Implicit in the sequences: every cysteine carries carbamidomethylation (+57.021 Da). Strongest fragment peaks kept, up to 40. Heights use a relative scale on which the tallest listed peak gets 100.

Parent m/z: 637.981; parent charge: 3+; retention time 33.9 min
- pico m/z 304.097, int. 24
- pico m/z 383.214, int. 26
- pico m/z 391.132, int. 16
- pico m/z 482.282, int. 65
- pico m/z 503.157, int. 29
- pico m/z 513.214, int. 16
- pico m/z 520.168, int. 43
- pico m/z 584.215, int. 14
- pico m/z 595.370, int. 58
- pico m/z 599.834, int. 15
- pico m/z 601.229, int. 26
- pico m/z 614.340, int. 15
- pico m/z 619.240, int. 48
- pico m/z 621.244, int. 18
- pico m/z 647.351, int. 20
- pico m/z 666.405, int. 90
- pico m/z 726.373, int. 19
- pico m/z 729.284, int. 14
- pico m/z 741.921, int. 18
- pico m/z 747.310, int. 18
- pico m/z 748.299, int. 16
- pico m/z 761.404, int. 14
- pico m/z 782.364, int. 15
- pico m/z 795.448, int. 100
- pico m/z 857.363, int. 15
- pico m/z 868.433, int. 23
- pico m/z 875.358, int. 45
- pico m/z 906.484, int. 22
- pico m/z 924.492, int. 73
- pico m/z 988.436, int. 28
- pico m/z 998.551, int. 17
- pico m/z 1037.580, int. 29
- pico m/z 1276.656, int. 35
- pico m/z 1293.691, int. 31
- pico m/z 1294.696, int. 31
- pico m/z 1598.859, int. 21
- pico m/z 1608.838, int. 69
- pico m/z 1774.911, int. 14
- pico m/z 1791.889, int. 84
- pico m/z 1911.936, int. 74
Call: CE[Methyl]SEVQQLEEALVHAR, probability 90%
Formula: C79H130N24O29S; Calculated mass: 1910.9156 Da; Bonds covered: 11 of 15; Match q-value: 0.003; Protein match: Cingulin-like protein 1 (Cgnl1, Q6AW69); Location: 865-880; Organism: Mus musculus; Precursor neutral mass: 1910.921 Da; Order not shown by the fragments: C1-E2, H14-R16
Assignments: [(304.10, "b_2"), (383.21, "y_3"), (391.13, "b_3"), (482.28, "y_4"), (520.17, "b_4"), (595.37, "y_5"), (601.23, "b_5-H2O"), (619.24, "b_5"), (647.35, "y_11(2+)"), (666.41, "y_6"), (729.28, "b_6-H2O"), (761.40, "y_13(2+)"), (795.45, "y_7"), (875.36, "b_7"), (906.48, "y_8-H2O"), (924.49, "y_8"), (988.44, "b_8"), (1037.58, "y_9"), (1276.66, "y_11-NH3"), (1293.69, "y_11"), (1294.70, "y_11 13C"), (1608.84, "y_14"), (1911.94, "precursor")]

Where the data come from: The sample under study is from Mus musculus. Sample conditions: material: bone marrow myeloma cells; treatment: immunoprecipitation with anti-YBX1 antibody; extract: YBX1 immunoprecipitate, in-gel trypsin digest. The peptides come from proteins digested with trypsin. Instrument and fragmentation method: Q Exactive HF, CID.